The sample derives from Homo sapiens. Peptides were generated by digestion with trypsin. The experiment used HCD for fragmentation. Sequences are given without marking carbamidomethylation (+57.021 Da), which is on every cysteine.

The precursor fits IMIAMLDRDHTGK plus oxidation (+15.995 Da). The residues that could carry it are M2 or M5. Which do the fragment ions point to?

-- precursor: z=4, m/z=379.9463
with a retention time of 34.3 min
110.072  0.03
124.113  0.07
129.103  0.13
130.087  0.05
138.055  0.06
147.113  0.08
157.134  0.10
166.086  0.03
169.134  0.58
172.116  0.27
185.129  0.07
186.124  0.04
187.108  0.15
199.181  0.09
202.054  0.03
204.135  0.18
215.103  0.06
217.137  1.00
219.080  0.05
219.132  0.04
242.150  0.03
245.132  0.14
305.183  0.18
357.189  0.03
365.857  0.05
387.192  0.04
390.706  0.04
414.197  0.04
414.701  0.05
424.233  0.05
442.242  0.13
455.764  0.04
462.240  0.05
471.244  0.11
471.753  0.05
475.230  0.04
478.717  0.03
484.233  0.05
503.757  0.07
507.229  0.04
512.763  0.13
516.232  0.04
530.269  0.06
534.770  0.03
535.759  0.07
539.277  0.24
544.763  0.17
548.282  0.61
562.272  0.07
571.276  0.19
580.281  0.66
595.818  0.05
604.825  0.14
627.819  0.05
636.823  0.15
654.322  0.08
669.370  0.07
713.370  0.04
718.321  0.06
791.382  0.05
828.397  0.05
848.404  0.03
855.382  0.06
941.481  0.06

The residue carrying it is M5: IMIAM[+15.9949]LDRDHTGK. The modification must be on M5, not on M2, to fit y9++ at 544.763, y10++ at 580.281 and y11++ at 636.823.

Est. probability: 99%
Peak labels: {"immonium H": 110.07, "y1-H2O": 129.10, "y1-NH3": 130.09, "y1": 147.11, "internal IA-CO": 157.13, "internal IA": 185.13, "y2-H2O": 186.12, "y2-NH3": 187.11, "y2": 204.14, "a2": 217.14, "internal AM[+15.9949]": 219.08, "b2": 245.13, "y3": 305.18, "y6++": 357.19, "y10+++": 387.19, "y7++": 414.70, "y4-H2O": 424.23, "y4": 442.24, "y8-H2O++": 462.24, "y8++": 471.24, "b8-H2O++": 471.75, "y9-CH4SO++": 512.76, "y9-H2O++": 535.76, "y9++": 544.76, "y10-CH4SO++": 548.28, "y10-H2O++": 571.28, "y10++": 580.28, "y11-CH4SO++": 604.83, "y11-H2O++": 627.82, "y11++": 636.82, "y6": 713.37, "y7": 828.40, "y8": 941.48}